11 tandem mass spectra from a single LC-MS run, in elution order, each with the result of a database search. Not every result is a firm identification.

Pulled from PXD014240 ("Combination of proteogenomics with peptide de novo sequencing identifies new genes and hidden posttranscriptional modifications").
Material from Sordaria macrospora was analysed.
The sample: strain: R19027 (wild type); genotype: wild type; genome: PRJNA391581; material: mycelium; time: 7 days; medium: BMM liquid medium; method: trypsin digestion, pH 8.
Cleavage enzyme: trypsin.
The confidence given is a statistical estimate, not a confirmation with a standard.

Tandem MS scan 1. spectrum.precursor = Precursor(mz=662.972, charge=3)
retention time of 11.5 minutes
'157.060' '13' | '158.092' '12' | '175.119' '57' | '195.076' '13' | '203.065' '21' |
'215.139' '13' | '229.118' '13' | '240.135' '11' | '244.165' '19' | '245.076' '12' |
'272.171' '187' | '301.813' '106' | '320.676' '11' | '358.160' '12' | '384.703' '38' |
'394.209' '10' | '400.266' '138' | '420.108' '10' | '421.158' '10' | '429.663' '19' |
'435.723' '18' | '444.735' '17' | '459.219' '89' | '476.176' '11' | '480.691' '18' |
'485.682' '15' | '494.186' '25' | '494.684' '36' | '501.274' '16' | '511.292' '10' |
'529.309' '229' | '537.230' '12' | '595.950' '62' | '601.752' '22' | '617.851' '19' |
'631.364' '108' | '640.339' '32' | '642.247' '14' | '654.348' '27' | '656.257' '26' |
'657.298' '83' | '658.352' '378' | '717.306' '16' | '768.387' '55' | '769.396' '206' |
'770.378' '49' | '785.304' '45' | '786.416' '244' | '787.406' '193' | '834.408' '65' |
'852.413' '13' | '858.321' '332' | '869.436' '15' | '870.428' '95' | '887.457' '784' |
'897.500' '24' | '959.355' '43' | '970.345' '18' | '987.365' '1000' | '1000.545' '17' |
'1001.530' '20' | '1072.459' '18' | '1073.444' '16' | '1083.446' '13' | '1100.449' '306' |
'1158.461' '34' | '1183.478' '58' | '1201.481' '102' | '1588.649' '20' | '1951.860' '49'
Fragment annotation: 987.365 -> b9, 887.457 -> y7, 658.352 -> y5, 858.321 -> b8, 1100.449 -> b10, 786.416 -> y6, 529.309 -> y4, 272.171 -> y2, 400.266 -> y3, 870.428 -> y7-NH3, 657.298 -> prec-NH3+++, 1183.478 -> b11-H2O, 175.119 -> y1, 384.703 -> y6-H2O++, 640.339 -> y5-H2O, 494.186 -> b9++, 203.065 -> b2, 429.663 -> b8++, 970.345 -> b9-NH3, 435.723 -> y7-NH3++, 1072.459 -> a10, 1000.545 -> y8, 642.247 -> b6, 215.139 -> int IT, 158.092 -> y1-NH3, 358.160 -> int DEI, 245.076 -> int DE, 320.676 -> y5-H2O++
Rank 1: SDAD[Dehydrated]RDTDEITQEEKPR (35%); else SDADRD[Dehydrated]TDEITQEEKPR (35%); else SDADRDTD[Dehydrated]EITQEEKPR (10%)

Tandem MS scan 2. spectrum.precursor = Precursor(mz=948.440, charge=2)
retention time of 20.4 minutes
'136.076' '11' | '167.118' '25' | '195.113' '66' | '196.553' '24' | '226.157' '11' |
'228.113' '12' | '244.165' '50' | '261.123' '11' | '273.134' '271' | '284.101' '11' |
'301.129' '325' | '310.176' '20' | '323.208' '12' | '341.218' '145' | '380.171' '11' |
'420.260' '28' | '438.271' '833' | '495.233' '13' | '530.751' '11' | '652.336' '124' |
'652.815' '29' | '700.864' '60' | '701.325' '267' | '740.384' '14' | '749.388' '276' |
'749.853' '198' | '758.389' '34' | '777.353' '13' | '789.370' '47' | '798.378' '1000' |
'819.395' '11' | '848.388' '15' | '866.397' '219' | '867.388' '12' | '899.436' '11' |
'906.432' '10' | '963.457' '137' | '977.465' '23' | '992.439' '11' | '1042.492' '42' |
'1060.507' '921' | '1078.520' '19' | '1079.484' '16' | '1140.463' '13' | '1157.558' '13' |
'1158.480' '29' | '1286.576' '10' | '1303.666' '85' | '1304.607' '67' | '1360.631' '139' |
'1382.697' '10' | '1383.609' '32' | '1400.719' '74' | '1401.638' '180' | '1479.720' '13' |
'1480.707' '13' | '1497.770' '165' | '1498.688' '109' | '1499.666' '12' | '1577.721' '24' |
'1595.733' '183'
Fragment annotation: 798.378 -> y16++, 438.271 -> y4, 301.129 -> b2, 749.388 -> y16-H3PO4++, 273.134 -> a2, 701.325 -> y14++, 749.853 -> y15++, 1595.733 -> y16, 1401.638 -> y14, 1497.770 -> y16-H3PO4, 341.218 -> y3, 1360.631 -> b14-H3PO4, 652.336 -> y14-H3PO4++, 1498.688 -> y15, 1303.666 -> y14-H3PO4, 1400.719 -> y15-H3PO4, 1304.607 -> y13, 195.113 -> int PP, 700.864 -> y15-H3PO4++, 244.165 -> y2, 789.370 -> y16-H2O++, 1383.609 -> y14-H2O, 420.260 -> y4-H2O, 167.118 -> int PP-CO, 1577.721 -> y16-H2O, 1079.484 -> y11, 777.353 -> y7, 495.233 -> b4, 323.208 -> y3-H2O, 899.436 -> prec-H3PO4++, 261.123 -> int YP, 136.076 -> imm. Y, 226.157 -> y2-H2O, 992.439 -> y10, 380.171 -> b3-H2O, 1286.576 -> y13-H2O
Rank 1: HYPPPPQSAGSSAT[Phospho]PPPK (70%); else HYPPPPQSAGSS[Phospho]ATPPPK (20%)

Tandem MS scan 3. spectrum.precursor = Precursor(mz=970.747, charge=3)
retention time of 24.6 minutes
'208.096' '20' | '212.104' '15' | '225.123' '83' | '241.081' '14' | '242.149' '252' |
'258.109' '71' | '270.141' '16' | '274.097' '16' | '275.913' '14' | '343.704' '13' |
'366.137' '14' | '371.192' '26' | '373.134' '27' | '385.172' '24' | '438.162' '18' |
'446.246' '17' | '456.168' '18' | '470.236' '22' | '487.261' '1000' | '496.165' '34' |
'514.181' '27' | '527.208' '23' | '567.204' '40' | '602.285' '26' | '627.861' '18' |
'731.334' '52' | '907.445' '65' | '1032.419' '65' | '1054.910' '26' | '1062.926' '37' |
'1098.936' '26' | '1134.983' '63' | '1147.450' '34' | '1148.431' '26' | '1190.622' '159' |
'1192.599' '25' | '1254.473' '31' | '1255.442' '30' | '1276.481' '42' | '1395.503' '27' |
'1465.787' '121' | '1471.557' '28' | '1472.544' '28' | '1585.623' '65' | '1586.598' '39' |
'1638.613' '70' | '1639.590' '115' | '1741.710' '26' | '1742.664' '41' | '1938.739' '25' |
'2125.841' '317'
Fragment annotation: 487.261 -> y4, 242.149 -> b2, 225.123 -> b2-NH3, 258.109 -> int QE, 1585.623 -> y14, 1032.419 -> y9, 731.334 -> y6, 1276.481 -> y11, 1062.926 -> y20++, 1147.450 -> y10, 373.134 -> int QED, 1741.710 -> y16, 602.285 -> y5, 371.192 -> b3, 1938.739 -> y18-H2O, 470.236 -> y4-NH3
Rank 1: IQEDGTAAPATNGVN[Deamidated]GHEDGEDEDPSQR (45%); else IQEDGTAAPATN[Deamidated]GVNGHEDGEDEDPSQR (20%)

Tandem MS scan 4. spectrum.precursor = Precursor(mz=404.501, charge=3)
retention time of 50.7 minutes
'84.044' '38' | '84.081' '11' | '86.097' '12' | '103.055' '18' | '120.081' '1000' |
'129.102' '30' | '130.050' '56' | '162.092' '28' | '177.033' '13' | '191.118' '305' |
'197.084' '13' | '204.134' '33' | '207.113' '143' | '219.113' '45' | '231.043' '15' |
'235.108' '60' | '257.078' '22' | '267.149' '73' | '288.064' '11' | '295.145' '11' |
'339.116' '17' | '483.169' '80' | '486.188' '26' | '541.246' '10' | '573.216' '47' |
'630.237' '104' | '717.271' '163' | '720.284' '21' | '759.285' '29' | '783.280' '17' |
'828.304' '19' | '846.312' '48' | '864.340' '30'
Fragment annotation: 120.081 -> imm. F, 191.118 -> a2, 207.113 -> int FS-CO, 267.149 -> int FF-CO, 235.108 -> int FS, 846.312 -> y5, 219.113 -> b2, 204.134 -> y2, 129.102 -> y1-H2O, 759.285 -> y4, 828.304 -> y5-H2O, 295.145 -> int FF, 84.081 -> imm. K-NH3
Rank 1: AFFSFC[Glutathione]GK (65%)

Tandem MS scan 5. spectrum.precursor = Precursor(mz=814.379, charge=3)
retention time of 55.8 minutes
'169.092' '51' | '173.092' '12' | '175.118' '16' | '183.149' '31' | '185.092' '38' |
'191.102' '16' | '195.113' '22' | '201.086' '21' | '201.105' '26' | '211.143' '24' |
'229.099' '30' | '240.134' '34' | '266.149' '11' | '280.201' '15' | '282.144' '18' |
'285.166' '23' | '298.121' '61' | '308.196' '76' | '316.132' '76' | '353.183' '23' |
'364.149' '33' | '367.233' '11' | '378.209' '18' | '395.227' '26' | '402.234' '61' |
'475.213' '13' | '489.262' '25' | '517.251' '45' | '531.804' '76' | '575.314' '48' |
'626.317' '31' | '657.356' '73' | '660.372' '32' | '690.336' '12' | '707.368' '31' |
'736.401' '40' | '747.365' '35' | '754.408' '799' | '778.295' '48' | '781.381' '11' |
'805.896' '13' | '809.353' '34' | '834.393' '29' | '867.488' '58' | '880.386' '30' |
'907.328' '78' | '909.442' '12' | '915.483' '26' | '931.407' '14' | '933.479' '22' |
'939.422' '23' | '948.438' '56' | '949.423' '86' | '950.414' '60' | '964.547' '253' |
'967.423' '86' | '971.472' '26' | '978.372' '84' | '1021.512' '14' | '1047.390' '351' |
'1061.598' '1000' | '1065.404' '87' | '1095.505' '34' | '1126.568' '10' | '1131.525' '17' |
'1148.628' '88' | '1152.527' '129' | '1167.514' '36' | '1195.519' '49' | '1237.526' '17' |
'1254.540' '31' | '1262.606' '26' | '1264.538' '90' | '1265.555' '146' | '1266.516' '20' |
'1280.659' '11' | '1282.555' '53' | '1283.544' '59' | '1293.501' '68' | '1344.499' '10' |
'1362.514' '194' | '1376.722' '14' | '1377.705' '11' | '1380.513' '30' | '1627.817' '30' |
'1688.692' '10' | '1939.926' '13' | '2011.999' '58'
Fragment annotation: 1061.598 -> y11, 754.408 -> y8, 1047.390 -> b8-H2O, 964.547 -> y10, 1362.514 -> b11-H2O, 1148.628 -> y12, 1065.404 -> b8, 967.423 -> b8-H3PO4, 978.372 -> b7, 907.328 -> b6, 316.132 -> int SPM, 308.196 -> int PPL, 657.356 -> y7, 1293.501 -> b10, 298.121 -> int SPM-H2O, 402.234 -> y4, 867.488 -> y9, 1282.555 -> b11-H3PO4, 1195.519 -> b10-H3PO4, 778.295 -> b5, 517.251 -> b4-H3PO4, 736.401 -> y8-H2O, 185.092 -> int SP, 809.353 -> b6-H3PO4, 364.149 -> int YEA, 183.149 -> int PL-CO, 229.099 -> int PM, 880.386 -> b7-H3PO4, 1380.513 -> b11, 971.472 -> b18-H3PO4++, 201.105 -> int PM-CO, 395.227 -> int SPPL, 489.262 -> y5, 211.143 -> int PL, 353.183 -> int PPAS, 285.166 -> b2, 195.113 -> int PP, 201.086 -> int EA, 282.144 -> int SPP, 1376.722 -> y14, 173.092 -> int EA-CO, 266.149 -> int PPA
Rank 1: RQS[Phospho]YYEASPMSPPLPPASPSAK (99%)

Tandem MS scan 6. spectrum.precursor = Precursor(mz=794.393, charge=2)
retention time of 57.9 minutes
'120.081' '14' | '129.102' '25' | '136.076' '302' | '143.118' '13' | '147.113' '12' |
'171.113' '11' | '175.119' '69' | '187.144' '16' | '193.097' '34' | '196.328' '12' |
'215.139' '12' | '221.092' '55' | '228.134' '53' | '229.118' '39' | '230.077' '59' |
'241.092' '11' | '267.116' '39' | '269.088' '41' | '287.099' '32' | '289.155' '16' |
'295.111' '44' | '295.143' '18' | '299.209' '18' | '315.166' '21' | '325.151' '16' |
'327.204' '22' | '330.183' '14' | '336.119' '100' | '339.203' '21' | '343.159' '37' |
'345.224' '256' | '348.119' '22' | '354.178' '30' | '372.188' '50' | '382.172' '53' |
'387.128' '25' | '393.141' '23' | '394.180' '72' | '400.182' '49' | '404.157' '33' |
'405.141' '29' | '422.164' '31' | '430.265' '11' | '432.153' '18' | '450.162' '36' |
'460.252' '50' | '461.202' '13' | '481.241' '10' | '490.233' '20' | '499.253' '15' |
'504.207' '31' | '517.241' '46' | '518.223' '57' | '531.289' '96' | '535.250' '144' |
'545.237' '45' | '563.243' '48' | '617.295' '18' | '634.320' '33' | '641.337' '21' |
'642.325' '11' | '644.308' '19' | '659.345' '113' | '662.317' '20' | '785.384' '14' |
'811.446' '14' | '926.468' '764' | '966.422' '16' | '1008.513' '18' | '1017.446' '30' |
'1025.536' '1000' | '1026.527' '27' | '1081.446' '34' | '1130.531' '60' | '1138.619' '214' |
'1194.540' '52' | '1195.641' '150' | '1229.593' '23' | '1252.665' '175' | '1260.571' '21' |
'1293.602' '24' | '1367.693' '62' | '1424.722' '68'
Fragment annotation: 1025.536 -> y10, 926.468 -> y9, 136.076 -> imm. Y, 345.224 -> y3, 1138.619 -> y11, 1252.665 -> y13, 1195.641 -> y12, 535.250 -> a6, 659.345 -> y6, 336.119 -> b3, 531.289 -> y5, 175.119 -> y1, 1424.722 -> y15, 1367.693 -> y14, 230.077 -> int GDG, 221.092 -> b2, 228.134 -> int GGL, 460.252 -> y4, 563.243 -> b6, 545.237 -> b6-H2O, 343.159 -> int DGGL, 450.162 -> b5, 193.097 -> a2, 634.320 -> a7, 287.099 -> int GDGG, 422.164 -> a5, 393.141 -> b4, 327.204 -> int GGLV, 641.337 -> y6-H2O, 662.317 -> b7, 644.308 -> b7-H2O, 432.153 -> b5-H2O, 1008.513 -> y10-NH3, 785.384 -> prec-H2O++, 811.446 -> y8-H2O, 143.118 -> int GL-CO, 171.113 -> int GL, 642.325 -> y6-NH3
Rank 1: YGDGGLVD[Dehydrated]GIQADGLR (75%)

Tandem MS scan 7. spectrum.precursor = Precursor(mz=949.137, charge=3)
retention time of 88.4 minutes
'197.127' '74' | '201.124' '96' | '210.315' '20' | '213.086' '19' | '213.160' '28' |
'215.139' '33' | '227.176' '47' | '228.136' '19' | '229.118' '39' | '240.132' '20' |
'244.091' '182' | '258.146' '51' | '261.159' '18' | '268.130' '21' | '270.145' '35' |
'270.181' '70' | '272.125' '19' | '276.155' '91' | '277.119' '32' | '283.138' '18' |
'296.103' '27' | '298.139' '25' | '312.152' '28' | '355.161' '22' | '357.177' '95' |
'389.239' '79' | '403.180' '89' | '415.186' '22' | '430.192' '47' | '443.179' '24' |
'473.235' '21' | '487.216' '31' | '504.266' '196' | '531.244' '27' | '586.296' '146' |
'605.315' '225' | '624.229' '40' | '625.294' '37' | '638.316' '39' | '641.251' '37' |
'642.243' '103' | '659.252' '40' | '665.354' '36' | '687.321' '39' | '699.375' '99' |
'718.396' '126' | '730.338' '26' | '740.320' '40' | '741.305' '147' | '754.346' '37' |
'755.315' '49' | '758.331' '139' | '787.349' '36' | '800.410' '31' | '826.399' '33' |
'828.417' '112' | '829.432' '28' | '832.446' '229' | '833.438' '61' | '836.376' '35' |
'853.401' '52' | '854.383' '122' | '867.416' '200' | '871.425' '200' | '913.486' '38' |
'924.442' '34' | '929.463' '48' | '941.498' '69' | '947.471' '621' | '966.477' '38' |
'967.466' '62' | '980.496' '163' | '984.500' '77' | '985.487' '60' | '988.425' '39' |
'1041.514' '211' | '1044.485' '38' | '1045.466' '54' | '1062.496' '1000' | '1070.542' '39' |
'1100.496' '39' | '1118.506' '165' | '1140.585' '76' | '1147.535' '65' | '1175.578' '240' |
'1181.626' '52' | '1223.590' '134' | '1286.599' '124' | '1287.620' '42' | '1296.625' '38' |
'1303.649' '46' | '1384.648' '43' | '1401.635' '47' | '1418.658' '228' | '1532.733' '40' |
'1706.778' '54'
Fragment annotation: 1062.496 -> y9, 947.471 -> y8, 1175.578 -> y10, 1418.658 -> y12, 605.315 -> y5, 1041.514 -> b11, 871.425 -> b9, 504.266 -> y4, 244.091 -> int DQ, 741.305 -> b8-NH3, 758.331 -> b8, 718.396 -> y6, 1286.599 -> y11-NH3, 854.383 -> b9-NH3, 642.243 -> b7-NH3, 201.124 -> b2, 357.177 -> int IDQ, 276.155 -> y2, 403.180 -> int SSID, 389.239 -> y3, 984.500 -> b10, 1140.585 -> b12, 197.127 -> int LT-H2O, 270.181 -> int GVI, 967.466 -> b10-NH3, 833.438 -> y7, 1045.466 -> y9-NH3, 853.401 -> y15++, 258.146 -> y2-H2O, 929.463 -> y8-H2O, 1401.635 -> y12-NH3, 227.176 -> int II, 1303.649 -> y11, 740.320 -> b8-H2O, 659.252 -> b7, 229.118 -> int ID, 1044.485 -> y9-H2O, 966.477 -> b10-H2O, 1296.625 -> b14-H2O, 641.251 -> b7-H2O, 215.139 -> int LT, 487.216 -> b5, 213.160 -> int VI, 730.338 -> a8, 298.139 -> b3-H2O, 355.161 -> b4-H2O, 272.125 -> int DGV
Rank 1: VTDGNDGVIIGVSSIDQLDNN[Deamidated]LTDLEK (55%); else VTDGNDGVIIGVSSIDQLDN[Deamidated]NLTDLEK (45%)

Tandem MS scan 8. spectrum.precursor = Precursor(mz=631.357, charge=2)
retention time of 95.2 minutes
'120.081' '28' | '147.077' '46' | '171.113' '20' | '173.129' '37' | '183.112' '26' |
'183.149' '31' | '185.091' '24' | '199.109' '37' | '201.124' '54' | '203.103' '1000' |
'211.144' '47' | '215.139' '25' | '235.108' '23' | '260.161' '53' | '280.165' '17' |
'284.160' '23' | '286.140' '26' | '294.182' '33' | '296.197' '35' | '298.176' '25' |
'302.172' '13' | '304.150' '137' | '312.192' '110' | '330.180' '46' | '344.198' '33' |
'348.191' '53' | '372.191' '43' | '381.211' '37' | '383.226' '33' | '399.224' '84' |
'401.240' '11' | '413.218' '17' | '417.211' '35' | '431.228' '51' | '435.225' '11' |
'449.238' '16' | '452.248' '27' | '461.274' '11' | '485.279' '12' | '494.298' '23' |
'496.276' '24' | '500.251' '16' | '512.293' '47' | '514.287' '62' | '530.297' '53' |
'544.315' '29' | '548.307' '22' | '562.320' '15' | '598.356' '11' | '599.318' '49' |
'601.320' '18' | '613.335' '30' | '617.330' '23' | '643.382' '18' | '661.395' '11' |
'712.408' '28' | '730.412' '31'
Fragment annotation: 203.103 -> y2, 304.150 -> y3, 312.192 -> int PIT, 399.224 -> y4-H2O, 514.287 -> y5, 201.124 -> b2, 348.191 -> int LSF, 530.297 -> b5-H2O, 211.144 -> int PI, 330.180 -> int LSF-H2O, 199.109 -> int TP, 173.129 -> a2, 296.197 -> b3-H2O, 294.182 -> int PIT-H2O, 383.226 -> b4-H2O, 183.149 -> int PI-CO, 730.412 -> b7-H2O, 120.081 -> imm. F, 183.112 -> b2-H2O, 286.140 -> y3-H2O, 215.139 -> int TL, 298.176 -> int LSP, 185.091 -> y2-H2O, 496.276 -> y5-H2O, 235.108 -> int SF, 284.160 -> int TLS-H2O, 548.307 -> b5, 171.113 -> int TP-CO, 601.320 -> y6, 643.382 -> b6-H2O, 280.165 -> int LSP-H2O, 449.238 -> int TLSF, 302.172 -> int TLS, 461.274 -> int LSFL, 435.225 -> int SFLS, 661.395 -> b6, 401.240 -> b4
Rank 1: VTLSFLSPITPS (99%)

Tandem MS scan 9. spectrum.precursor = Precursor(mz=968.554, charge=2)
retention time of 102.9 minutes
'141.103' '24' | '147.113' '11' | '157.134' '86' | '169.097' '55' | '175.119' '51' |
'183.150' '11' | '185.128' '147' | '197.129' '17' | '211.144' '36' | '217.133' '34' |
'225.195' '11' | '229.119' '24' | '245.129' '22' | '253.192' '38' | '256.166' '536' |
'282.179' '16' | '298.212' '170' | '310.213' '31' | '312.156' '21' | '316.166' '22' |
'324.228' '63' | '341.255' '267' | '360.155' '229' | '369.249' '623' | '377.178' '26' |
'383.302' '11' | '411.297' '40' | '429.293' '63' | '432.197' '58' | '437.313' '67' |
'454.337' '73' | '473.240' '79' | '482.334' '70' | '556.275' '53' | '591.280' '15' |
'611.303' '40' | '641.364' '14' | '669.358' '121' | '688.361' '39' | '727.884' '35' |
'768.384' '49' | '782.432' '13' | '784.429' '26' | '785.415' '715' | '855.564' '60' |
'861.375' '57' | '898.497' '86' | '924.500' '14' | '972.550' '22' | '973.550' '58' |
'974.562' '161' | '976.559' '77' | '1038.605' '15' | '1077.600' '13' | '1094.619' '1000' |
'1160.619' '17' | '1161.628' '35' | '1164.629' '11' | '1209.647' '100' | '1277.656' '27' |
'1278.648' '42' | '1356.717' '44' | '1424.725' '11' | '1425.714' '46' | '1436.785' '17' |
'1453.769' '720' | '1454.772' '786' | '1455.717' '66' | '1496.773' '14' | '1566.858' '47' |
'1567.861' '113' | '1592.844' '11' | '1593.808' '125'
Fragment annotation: 1094.619 -> y10, 1454.772 -> y13 isotope, 1453.769 -> y13, 785.415 -> y7, 369.249 -> b4, 256.166 -> b3, 341.255 -> a4, 360.155 -> y3-NH3, 298.212 -> int LAI, 185.128 -> b2, 669.358 -> int PFDPVL, 1567.861 -> y14 isotope, 1209.647 -> y11, 898.497 -> y8, 157.134 -> a2, 473.240 -> y4-NH3, 454.337 -> a5, 482.334 -> b5, 324.228 -> int ILP, 556.275 -> int PFDPV, 175.119 -> y1, 768.384 -> y7-NH3, 1566.858 -> y14, 1356.717 -> y12, 411.297 -> int LAIL, 611.303 -> int PPTISD, 688.361 -> y6, 211.144 -> int LP, 217.133 -> int PF-CO, 310.213 -> int PVL, 377.178 -> y3, 245.129 -> int PF, 312.156 -> int DPV, 197.129 -> int PV, 1077.600 -> y10-NH3, 183.150 -> int LP-CO
Rank 1: ALAILPFDPVLPPTISDR at M+1 (99%)

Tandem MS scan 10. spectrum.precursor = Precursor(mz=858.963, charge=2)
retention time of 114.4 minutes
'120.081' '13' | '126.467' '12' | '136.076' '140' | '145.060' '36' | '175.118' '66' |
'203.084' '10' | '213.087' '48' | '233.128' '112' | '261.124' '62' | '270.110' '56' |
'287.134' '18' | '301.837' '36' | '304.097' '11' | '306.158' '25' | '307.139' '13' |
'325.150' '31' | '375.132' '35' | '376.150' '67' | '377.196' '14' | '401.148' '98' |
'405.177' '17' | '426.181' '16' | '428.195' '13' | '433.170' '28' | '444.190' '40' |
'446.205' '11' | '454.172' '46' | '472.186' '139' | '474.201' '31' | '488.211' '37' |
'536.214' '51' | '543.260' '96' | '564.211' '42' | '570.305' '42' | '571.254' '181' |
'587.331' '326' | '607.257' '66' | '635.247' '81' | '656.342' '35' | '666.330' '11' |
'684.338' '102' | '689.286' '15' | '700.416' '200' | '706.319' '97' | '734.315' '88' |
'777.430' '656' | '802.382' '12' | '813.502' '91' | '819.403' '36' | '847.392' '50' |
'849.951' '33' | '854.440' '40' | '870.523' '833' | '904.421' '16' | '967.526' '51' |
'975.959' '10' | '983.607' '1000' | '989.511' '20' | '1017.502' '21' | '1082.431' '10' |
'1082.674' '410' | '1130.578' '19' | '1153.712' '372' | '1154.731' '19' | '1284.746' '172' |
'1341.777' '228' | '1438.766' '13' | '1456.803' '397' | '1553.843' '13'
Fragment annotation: 983.607 -> y9, 870.523 -> y8, 777.430 -> y15++, 1082.674 -> y10, 1456.803 -> y14, 1153.712 -> y11, 587.331 -> y5, 1341.777 -> y13, 700.416 -> y6, 571.254 -> int PN[Deamidated]GMAV, 1284.746 -> y12, 136.076 -> imm. Y, 472.186 -> int PN[Deamidated]GMA, 233.128 -> a2, 401.148 -> int PN[Deamidated]GM, 706.319 -> a7, 813.502 -> y7, 734.315 -> b7, 635.247 -> b6, 376.150 -> b3, 175.118 -> y1, 607.257 -> a6, 261.124 -> b2, 270.110 -> int PN[Deamidated]G, 536.214 -> a5, 847.392 -> b8, 213.087 -> int PN[Deamidated], 570.305 -> y5-NH3, 564.211 -> b5, 819.403 -> a8, 375.132 -> int N[Deamidated]GMA, 849.951 -> prec-H2O++, 433.170 -> b4, 306.158 -> y2, 1017.502 -> b10, 989.511 -> a10, 1130.578 -> b11, 405.177 -> a4, 904.421 -> b9, 377.196 -> y3, 1553.843 -> y15, 304.097 -> int N[Deamidated]GM, 203.084 -> int MA
Rank 1: YPN[Deamidated]GMAVLGLLPLAMR (99%)

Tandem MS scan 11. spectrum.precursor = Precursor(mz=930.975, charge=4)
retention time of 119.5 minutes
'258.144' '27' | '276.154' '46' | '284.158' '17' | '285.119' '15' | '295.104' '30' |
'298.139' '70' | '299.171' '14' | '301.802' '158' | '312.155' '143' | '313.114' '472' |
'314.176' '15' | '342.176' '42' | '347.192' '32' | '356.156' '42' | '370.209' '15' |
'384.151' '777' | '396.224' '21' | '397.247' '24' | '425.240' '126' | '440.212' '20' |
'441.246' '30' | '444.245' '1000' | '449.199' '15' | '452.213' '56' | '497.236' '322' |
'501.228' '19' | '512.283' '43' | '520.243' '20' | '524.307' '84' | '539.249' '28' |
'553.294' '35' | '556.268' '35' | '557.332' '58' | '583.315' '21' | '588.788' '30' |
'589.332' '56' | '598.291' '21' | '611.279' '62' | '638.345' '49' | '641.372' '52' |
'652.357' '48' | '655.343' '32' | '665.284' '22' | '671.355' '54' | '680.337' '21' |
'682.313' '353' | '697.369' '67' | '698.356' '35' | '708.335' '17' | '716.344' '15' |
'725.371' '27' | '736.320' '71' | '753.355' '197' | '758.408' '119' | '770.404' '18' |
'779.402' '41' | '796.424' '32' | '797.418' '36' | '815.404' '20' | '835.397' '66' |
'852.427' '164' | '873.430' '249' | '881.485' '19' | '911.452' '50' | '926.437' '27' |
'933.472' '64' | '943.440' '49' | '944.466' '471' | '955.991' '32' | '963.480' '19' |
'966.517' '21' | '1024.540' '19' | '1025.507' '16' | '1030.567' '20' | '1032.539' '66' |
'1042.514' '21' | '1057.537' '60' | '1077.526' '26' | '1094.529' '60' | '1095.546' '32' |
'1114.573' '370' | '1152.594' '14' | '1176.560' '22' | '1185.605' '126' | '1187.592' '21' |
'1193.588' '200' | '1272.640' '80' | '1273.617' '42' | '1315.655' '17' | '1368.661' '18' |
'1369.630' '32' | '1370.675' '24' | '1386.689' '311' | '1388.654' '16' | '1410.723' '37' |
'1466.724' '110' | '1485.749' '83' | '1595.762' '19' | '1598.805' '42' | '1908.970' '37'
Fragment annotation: 444.245 -> y4, 384.151 -> b4, 313.114 -> b3, 944.466 -> y9, 1114.573 -> y11, 682.313 -> b7, 497.236 -> b5, 1386.689 -> y14, 873.430 -> y8, 1193.588 -> b12, 753.355 -> b8, 852.427 -> b9, 312.155 -> int PDV, 425.240 -> int PDVL, 1185.605 -> y12, 758.408 -> y7, 524.307 -> int PDVLV, 1485.749 -> y15, 1272.640 -> y13, 736.320 -> b8-NH3, 298.139 -> int PAE, 835.397 -> b9-NH3, 611.279 -> b6, 1057.537 -> y10, 1094.529 -> b11, 557.332 -> y5, 276.154 -> y2, 342.176 -> int VQN, 356.156 -> a4, 1908.970 -> b19, 347.192 -> y3, 441.246 -> int VQNV, 295.104 -> b3-H2O, 258.144 -> y2-H2O, 1176.560 -> b12-NH3, 665.284 -> b7-NH3, 396.224 -> int NIPA, 1368.661 -> y14-H2O, 285.119 -> a3, 370.209 -> int AINA, 449.199 -> int DLYG, 299.171 -> int NAI
Rank 1: [Delta:H(2)C(2)]-DGNAINAAVQNVVDLYGAPDVLVNSAGIADSNIPAEK (90%)